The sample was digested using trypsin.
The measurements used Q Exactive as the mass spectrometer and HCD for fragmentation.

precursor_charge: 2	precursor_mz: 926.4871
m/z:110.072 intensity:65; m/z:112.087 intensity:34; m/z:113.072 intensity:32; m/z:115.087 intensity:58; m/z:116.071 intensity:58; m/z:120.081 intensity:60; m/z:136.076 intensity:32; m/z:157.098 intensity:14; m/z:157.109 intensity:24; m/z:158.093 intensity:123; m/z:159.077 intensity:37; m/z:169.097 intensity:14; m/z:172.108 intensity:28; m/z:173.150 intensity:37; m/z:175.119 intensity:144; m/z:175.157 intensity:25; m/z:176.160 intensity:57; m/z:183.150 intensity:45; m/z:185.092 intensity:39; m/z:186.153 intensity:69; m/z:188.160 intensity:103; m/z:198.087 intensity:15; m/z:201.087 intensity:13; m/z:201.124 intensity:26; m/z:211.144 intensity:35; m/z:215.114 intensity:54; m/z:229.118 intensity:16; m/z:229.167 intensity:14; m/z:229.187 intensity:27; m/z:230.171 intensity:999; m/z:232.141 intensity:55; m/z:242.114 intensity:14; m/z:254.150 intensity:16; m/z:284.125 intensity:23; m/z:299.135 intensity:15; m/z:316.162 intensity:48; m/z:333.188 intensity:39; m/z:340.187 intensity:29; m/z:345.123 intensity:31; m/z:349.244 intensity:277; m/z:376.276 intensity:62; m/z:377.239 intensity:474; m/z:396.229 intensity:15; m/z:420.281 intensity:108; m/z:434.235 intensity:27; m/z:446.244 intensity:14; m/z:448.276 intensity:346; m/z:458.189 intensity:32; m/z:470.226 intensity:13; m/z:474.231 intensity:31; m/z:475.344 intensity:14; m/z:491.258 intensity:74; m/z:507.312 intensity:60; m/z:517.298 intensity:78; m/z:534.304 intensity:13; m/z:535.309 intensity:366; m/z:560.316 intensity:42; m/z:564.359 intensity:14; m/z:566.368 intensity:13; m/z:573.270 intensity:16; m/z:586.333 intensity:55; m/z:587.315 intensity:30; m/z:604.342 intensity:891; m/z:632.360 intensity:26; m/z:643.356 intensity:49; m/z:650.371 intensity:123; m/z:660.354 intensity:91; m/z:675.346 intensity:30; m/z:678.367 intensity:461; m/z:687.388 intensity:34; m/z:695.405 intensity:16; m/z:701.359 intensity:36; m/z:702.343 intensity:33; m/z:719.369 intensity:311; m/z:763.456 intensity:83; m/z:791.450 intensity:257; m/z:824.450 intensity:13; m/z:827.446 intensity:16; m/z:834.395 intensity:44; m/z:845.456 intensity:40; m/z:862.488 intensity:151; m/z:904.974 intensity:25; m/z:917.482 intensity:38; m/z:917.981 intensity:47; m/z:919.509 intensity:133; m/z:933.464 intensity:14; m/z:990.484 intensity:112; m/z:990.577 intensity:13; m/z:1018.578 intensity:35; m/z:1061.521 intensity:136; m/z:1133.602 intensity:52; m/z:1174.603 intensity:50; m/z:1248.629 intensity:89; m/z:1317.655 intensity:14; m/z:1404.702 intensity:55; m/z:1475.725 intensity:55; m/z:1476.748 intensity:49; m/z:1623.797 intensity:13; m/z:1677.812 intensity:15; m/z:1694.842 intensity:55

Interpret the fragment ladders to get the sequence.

The precursor sits at m/z 926.4871 with charge 2+, so the neutral mass is 1850.960 Da.

Take water plus a proton (19.018) as the start and read the y series from the C-terminus:
y1 175.119: +156.101 = R
y2 232.141: +57.022 = G
y3 333.188: +101.047 = T
y4 434.235: +101.047 = T
y5 491.258: +57.023 = G
y6 604.342: +113.084 = L/I
y7 719.369: +115.027 = D
y8 834.395: +115.026 = D
y9 933.464: +99.069 = V
y10 990.484: +57.020 = G
y11 1061.521: +71.037 = A
y12 1174.603: +113.082 = L/I
y13 1317.655: +143.052 = E(+14.02)
y14 1404.702: +87.047 = S
y15 1475.725: +71.023 = A
Subtracting the last y ion from MH+: 376.24 = F with the terminal +229.16

The b ions, taken from the N-terminus, build up from a proton (1.007):
b1 377.239: +376.232 = F with the terminal +229.16
b2 448.276: +71.037 = A
b3 535.309: +87.033 = S
b4 678.367: +143.058 = E(+14.02)
b5 791.450: +113.083 = L/I
b6 862.488: +71.038 = A
b7 919.509: +57.021 = G
b8 1018.578: +99.069 = V
b9 1133.602: +115.024 = D
b10 1248.629: +115.027 = D

The peptide in the match is (+229.16)-FASE(+14.02)IAGVDDLGTTGR, at 1850.958 Da by calculation. The steps do not tell L from I, so the letters chosen there are not shown by the ladders.

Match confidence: strong
Fragment matches: 112.087 -> imm R-NH3; 120.081 -> imm F; 157.098 -> int. GV; 157.109 -> y1-H2O+; 158.093 -> y1-NH3+; 159.077 -> int. AS; 175.119 -> y1+; 201.124 -> int. DL-CO; 215.114 -> y2-NH3+; 229.118 -> int. DL; 230.171 -> whole tag; 232.141 -> y2+; 316.162 -> y3-NH3+; 333.188 -> y3+; 349.244 -> a1+; 377.239 -> b1+; 420.281 -> a2+; 434.235 -> y4+; 448.276 -> b2+; 474.231 -> y5-NH3+; 491.258 -> y5+; 507.312 -> a3+; 517.298 -> b3-H2O+; 535.309 -> b3+; 586.333 -> y6-H2O+; 587.315 -> y6-NH3+; 604.342 -> y6+; 650.371 -> a4+; 660.354 -> b4-H2O+; 678.367 -> b4+; 701.359 -> y7-H2O+; 702.343 -> y7-NH3+; 719.369 -> y7+; 763.456 -> a5+; 791.450 -> b5+; 834.395 -> y8+; 862.488 -> b6+; 917.482 -> precursor-H2O++; 917.981 -> precursor-NH3++; 919.509 -> b7+; 933.464 -> y9+; 990.484 -> y10+; 990.577 -> a8+; 1018.578 -> b8+; 1061.521 -> y11+; 1133.602 -> b9+; 1174.603 -> y12+; 1248.629 -> b10+; 1317.655 -> y13+; 1404.702 -> y14+; 1475.725 -> y15+